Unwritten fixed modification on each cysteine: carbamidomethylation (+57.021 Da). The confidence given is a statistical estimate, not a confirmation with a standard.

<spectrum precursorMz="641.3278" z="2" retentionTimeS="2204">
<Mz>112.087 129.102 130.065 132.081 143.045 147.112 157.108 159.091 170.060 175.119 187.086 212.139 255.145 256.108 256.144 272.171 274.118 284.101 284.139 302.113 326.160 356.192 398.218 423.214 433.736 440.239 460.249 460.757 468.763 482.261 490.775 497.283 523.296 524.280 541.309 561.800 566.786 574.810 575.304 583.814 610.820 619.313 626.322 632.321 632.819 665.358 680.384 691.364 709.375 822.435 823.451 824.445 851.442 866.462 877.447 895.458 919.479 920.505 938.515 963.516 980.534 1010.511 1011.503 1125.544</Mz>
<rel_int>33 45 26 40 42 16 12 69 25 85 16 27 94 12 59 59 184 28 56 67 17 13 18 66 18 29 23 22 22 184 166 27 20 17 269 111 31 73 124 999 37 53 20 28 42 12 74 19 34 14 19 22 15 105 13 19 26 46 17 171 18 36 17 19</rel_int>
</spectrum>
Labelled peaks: 175.119 y1; 272.171 y2; 541.309 y5; 980.534 y8; 490.775 y8^2+; 583.814 y9^2+; 302.113 b2; 157.108 y1-H2O; 255.145 y2-NH3; 356.192 y3-NH3; 523.296 y5-H2O; 524.280 y5-NH3; 680.384 y6-NH3; 866.462 y7-NH3; 433.736 y7-NH3^2+; 963.516 y8-NH3; 482.261 y8-NH3^2+; 574.810 y9-H2O^2+; 575.304 y9-NH3^2+; 284.101 b2-H2O; 274.118 a2; 632.321 prec-H2O^2+; 632.819 prec-NH3^2+; 256.144 internal WP-CO; 284.139 internal WP; 440.239 internal PWR; 626.322 internal WPWR; 709.375 internal PWRPAT; 112.087 imm(R-NH3); 159.091 imm(W)
Best match: DWPWRPATPR
Estimated probability: 0.99
PTMs: none
Chemical formula: C60H84N18O14
Calculated monoisotopic mass: 1280.6414 Da
Error: -0.3 ppm
Cleavages seen: 5 of 9
Observed mass: 1280.641 Da
Order taken from the database: P3-R5, P6-T8

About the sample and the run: For these spectra the fragmentation method was HCD. Material: synthetic peptides.